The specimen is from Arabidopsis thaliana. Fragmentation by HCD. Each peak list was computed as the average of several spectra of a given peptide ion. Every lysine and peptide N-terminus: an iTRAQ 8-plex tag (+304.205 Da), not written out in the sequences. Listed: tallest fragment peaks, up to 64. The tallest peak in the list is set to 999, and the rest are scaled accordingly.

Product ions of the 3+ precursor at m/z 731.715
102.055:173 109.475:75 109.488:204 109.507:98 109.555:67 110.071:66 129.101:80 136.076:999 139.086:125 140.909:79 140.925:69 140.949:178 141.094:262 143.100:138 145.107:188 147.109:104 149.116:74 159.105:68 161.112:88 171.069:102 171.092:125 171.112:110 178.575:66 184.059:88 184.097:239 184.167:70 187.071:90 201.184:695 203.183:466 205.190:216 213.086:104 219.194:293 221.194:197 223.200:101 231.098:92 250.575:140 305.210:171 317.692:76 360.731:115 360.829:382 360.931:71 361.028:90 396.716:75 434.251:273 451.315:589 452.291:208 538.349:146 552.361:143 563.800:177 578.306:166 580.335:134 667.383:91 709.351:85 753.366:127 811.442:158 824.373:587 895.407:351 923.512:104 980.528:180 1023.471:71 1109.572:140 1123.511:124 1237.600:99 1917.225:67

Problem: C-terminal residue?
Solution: Lysine (K).

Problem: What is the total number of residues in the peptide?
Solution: 14 residues long.

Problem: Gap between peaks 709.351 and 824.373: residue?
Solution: They sit 115.022 apart, and that matches aspartate (D) (residue mass 115.027).

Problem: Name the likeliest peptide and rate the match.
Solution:
1) ESGMDALDNYLQTK: confident, 99%

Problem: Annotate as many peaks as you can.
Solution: 102.055 = Imm-E | 136.076 = Imm-Y | 305.210 = whole tag | 434.251 = b1 | 451.315 = y1 | 552.361 = y2 | 578.306 = b3 | 709.351 = b4 | 824.373 = b5 | 895.407 = b6 | 1123.511 = b8

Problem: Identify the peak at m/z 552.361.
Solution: At m/z 552.361: y2, corresponding to the last 2 residues (TK), charge 1+.